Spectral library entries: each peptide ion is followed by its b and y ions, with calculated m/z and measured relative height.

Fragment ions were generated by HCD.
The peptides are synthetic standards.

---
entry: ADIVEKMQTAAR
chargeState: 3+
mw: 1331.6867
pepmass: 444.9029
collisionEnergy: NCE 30
ions:
  175.119: 12  # y1
  187.071: 24  # b2
  246.156: 6  # y2
  300.155: 16  # b3
  317.193: 14  # y3
  403.221: 68  # y7++
  418.241: 30  # y4
  467.742: 53  # y8++
  508.758: 8  # b9++
  517.277: 96  # y9++
  546.299: 47  # y5
  573.819: 36  # y10++
  631.332: 17  # y11++
  677.340: 100  # y6
  787.402: 1  # b7
  805.435: 37  # y7
  934.477: 32  # y8
  1033.546: 6  # y9

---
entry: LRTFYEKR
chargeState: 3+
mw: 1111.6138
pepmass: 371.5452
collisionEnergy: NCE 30
ions:
  152.111: 3  # y2++
  175.119: 63  # y1
  186.124: 3  # b3++
  216.632: 2  # y3++
  270.192: 20  # b2
  298.164: 15  # y4++
  303.214: 88  # y2
  341.190: 1  # b5++
  371.240: 61  # b3
  422.222: 3  # y6++
  432.257: 100  # y3
  500.272: 22  # y7++
  518.309: 93  # b4
  595.320: 47  # y4
  681.372: 17  # b5
  742.388: 3  # y5
  810.414: 4  # b6
  843.436: 1  # y6

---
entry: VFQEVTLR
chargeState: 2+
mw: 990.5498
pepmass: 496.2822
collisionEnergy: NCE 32
ions:
  175.119: 12  # y1
  244.663: 2  # y4++
  247.144: 14  # b2
  288.203: 6  # y2
  373.214: 3  # y6++
  375.203: 4  # b3
  389.251: 22  # y3
  446.748: 5  # y7++
  488.319: 30  # y4
  504.245: 2  # b4
  617.362: 64  # y5
  745.420: 100  # y6
  892.489: 21  # y7

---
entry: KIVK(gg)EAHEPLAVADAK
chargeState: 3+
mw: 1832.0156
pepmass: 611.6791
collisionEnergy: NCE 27
ions:
  147.113: 13  # y1
  218.150: 48  # y2
  392.732: 21  # y8++
  404.214: 5  # y4
  460.769: 43  # b7++
  503.282: 7  # y5
  525.291: 80  # b8++
  525.783: 35  # y10++
  561.301: 11  # y11++
  574.320: 17  # y6
  630.359: 7  # b10++
  665.878: 16  # b11++
  712.435: 11  # b5
  715.412: 14  # b12++
  746.891: 11  # y13++
  783.472: 6  # b6
  784.456: 100  # y8
  796.426: 47  # y14++
  808.444: 59  # b14++
  843.962: 9  # b15++
  852.968: 27  # y15++
  913.499: 15  # y9
  920.531: 8  # b7
  1049.574: 21  # b8
  1050.558: 12  # y10

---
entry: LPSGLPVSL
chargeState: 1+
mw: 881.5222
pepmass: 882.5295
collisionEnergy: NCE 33
ions:
  211.144: 8  # b2
  219.134: 13  # y2
  298.176: 3  # b3
  318.202: 4  # y3
  355.198: 100  # b4
  415.255: 95  # y4
  468.282: 56  # b5
  528.339: 4  # y5
  565.334: 6  # b6
  664.403: 11  # b7
  751.435: 4  # b8
  769.445: 9  # y8

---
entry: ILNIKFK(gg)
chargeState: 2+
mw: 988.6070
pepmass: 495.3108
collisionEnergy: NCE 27
ions:
  227.175: 32  # b2
  261.156: 4  # y1
  341.218: 12  # b3
  382.227: 2  # y5++
  408.224: 13  # y2
  438.769: 6  # y6++
  454.302: 2  # b4
  536.319: 22  # y3
  649.403: 20  # y4
  729.466: 2  # b6
  763.446: 100  # y5
  876.530: 23  # y6

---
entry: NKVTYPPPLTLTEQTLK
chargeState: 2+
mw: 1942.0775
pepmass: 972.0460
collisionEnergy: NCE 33
ions:
  147.113: 7  # y1
  243.145: 30  # b2
  342.214: 29  # b3
  443.261: 15  # b4
  606.325: 44  # b5
  620.861: 8  # y11++
  669.387: 13  # y12++
  703.377: 3  # b6
  719.393: 8  # y6
  832.477: 3  # y7
  933.525: 5  # y8
  1143.662: 9  # y10
  1240.715: 24  # y11
  1337.767: 100  # y12
  1500.831: 7  # y13
  1601.879: 6  # y14
  1700.947: 2  # y15

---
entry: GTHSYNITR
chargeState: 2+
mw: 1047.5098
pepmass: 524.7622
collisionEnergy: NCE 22
ions:
  159.076: 2  # b2
  175.119: 4  # y1
  276.167: 3  # y2
  296.135: 18  # b3
  383.167: 8  # b4
  389.251: 1  # y3
  445.728: 100  # y7++
  496.251: 5  # y8++
  503.294: 5  # y4
  546.231: 2  # b5
  666.357: 12  # y5
  753.389: 38  # y6
  773.358: 3  # b7
  874.405: 2  # b8
  890.448: 4  # y7

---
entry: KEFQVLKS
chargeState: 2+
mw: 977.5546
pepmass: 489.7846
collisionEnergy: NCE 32
ions:
  106.050: 12  # y1
  234.145: 100  # y2
  258.145: 24  # b2
  347.229: 24  # y3
  533.272: 29  # b4
  574.356: 12  # y5
  632.340: 71  # b5
  721.424: 41  # y6
  745.424: 82  # b6
  850.467: 35  # y7

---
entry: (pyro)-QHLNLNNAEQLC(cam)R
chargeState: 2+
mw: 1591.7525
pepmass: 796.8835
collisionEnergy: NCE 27
ions:
  175.119: 15  # y1
  249.098: 97  # b2
  335.150: 31  # y2
  362.182: 51  # b3
  448.234: 37  # y3
  476.225: 85  # b4
  576.292: 30  # y4
  589.309: 51  # b5
  672.838: 7  # y11++
  703.352: 21  # b6
  705.335: 26  # y5
  776.372: 32  # y6
  817.395: 16  # b7
  888.432: 17  # b8
  890.415: 44  # y7
  1004.458: 100  # y8
  1017.475: 13  # b9
  1117.542: 39  # y9
  1145.533: 12  # b10
  1231.585: 59  # y10
  1258.617: 9  # b11
  1344.669: 19  # y11

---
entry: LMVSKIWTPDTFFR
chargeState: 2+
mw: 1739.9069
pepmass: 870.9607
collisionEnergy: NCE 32
ions:
  175.119: 8  # y1
  245.132: 42  # b2
  322.187: 2  # y2
  344.200: 12  # b3
  431.232: 8  # b4
  469.256: 2  # y3
  559.327: 10  # b5
  570.303: 26  # y4
  655.848: 7  # y10++
  672.411: 27  # b6
  685.330: 3  # y5
  699.364: 3  # y11++
  748.898: 3  # y12++
  782.383: 38  # y6
  814.419: 3  # y13++
  858.491: 4  # b7
  883.431: 33  # y7
  959.538: 2  # b8
  1069.510: 100  # y8
  1182.594: 54  # y9
  1310.689: 10  # y10
  1397.721: 16  # y11
  1496.790: 6  # y12